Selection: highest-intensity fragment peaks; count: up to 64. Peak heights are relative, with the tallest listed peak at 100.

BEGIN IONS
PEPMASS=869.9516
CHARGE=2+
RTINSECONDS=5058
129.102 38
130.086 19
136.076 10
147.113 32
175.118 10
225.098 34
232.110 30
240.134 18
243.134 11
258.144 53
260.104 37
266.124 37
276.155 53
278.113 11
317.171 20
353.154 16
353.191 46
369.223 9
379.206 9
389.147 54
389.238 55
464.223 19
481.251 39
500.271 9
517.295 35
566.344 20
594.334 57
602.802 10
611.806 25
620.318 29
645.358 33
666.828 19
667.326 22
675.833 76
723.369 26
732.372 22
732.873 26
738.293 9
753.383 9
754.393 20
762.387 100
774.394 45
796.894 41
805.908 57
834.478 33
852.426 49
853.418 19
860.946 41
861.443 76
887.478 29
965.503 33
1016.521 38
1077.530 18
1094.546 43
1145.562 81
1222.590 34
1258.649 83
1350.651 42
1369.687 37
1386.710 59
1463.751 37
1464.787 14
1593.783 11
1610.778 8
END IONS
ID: KSHQIEELEQQIEK
Match probability: 0.99
Molecular formula: C74H123N21O27; Mass error: -0.6 ppm; From protein: Kinesin-like protein KIF20B (KIF20B, Q96Q89); Observed mass: 1737.889 Da
Explained peaks: 129.102 y1-H2O, 130.086 y1-NH3, 147.113 y1, 225.098 int(SH), 243.134 int(IE), 258.144 y2-H2O, 266.124 int(HQ), 276.155 y2, 353.154 int(SHQ), 353.191 b3, 379.206 int(HQI), 389.238 y3, 464.223 b4-NH3, 481.251 b4, 500.271 y4-NH3, 517.295 y4, 594.334 b5, 602.802 b10-H2O++, 611.806 b10++, 645.358 y5, 666.828 b11-H2O++, 667.326 b11-NH3++, 675.833 b11++, 723.369 b6, 732.372 b12++, 732.873 b12++ isotope, 753.383 y12-H2O++, 762.387 y12++, 774.394 y6, 796.894 b13++, 805.908 y13++, 852.426 b7, 860.946 precursor-H2O++, 861.443 precursor-NH3++, 887.478 y7, 965.503 b8, 1016.521 y8, 1077.530 b9-NH3, 1094.546 b9, 1145.562 y9, 1222.590 b10, 1258.649 y10, 1350.651 b11, 1369.687 y11-NH3, 1386.710 y11, 1463.751 b12, 1593.783 y13-NH3, 1610.778 y13

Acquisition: Sample species: Homo sapiens. Experimental condition: strain: K562; treatment: none (nuclear proteome); extract: nuclear extract, FASP digest; method: label-free, SAX fractionation; fraction: SAX pH 8. The protease here was trypsin. Which fragmentation method? HCD.